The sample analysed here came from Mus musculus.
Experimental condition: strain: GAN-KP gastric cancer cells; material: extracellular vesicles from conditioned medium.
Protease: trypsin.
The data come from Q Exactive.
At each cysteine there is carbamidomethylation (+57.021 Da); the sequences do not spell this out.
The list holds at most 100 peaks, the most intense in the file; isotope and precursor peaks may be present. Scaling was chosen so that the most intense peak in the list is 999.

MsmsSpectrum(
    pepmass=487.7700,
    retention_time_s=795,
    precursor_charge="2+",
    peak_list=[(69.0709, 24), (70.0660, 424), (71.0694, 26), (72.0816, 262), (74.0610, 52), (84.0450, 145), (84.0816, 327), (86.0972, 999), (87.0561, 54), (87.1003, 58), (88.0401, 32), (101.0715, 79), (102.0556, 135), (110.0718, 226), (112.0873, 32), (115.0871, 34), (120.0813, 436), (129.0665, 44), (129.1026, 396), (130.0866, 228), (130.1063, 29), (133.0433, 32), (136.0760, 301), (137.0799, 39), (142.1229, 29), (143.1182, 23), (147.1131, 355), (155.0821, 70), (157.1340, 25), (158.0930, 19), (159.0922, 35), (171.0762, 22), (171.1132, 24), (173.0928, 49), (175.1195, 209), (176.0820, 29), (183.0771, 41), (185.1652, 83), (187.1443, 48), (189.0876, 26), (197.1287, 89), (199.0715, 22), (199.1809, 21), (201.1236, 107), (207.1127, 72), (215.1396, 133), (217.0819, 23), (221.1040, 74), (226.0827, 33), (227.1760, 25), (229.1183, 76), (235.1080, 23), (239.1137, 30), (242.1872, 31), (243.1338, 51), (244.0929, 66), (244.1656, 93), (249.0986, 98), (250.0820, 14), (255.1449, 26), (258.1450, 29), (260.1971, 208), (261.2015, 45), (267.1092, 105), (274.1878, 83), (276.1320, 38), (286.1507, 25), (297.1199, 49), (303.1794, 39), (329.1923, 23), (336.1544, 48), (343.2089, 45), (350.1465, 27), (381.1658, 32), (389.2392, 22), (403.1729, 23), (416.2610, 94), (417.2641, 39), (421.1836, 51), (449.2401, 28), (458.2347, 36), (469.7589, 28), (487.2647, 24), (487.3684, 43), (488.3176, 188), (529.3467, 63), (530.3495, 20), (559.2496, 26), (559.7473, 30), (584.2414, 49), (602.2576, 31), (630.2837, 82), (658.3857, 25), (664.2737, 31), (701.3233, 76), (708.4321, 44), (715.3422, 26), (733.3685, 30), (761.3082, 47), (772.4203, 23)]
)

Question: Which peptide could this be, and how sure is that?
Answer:
#1 EHTAYLIK: very high, 99%

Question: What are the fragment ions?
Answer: L/I immonium = 86.0972, y1-H2O+ = 129.1026, y1+ = 147.1131, K-NH3 immonium = 84.0816, Y immonium = 136.0760, y1-NH3+ = 130.0866, H immonium = 110.0718, y2+ = 260.1971, E-H2O immonium = 84.0450, a1+ = 102.0556, b2+ = 267.1092, b2-H2O+ = 249.0986, L/I immonium M+1 = 87.1003, T immonium = 74.0610, b4-H2O+ = 421.1836, b5-H2O+ = 584.2414, int TAY = 336.1544, y2+ M+1 = 261.2015, y6+ = 708.4321, Y immonium M+1 = 137.0799, y2-H2O+ = 242.1872, b5+ = 602.2576, a2+ = 239.1137, y1-H2O+ M+1 = 130.1063, int TAYL = 449.2401, b3-H2O+ = 350.1465, b6+ = 715.3422

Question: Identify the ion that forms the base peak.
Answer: m/z 86.0972 represents L/I immonium, namely the immonium ion of leucine or isoleucine.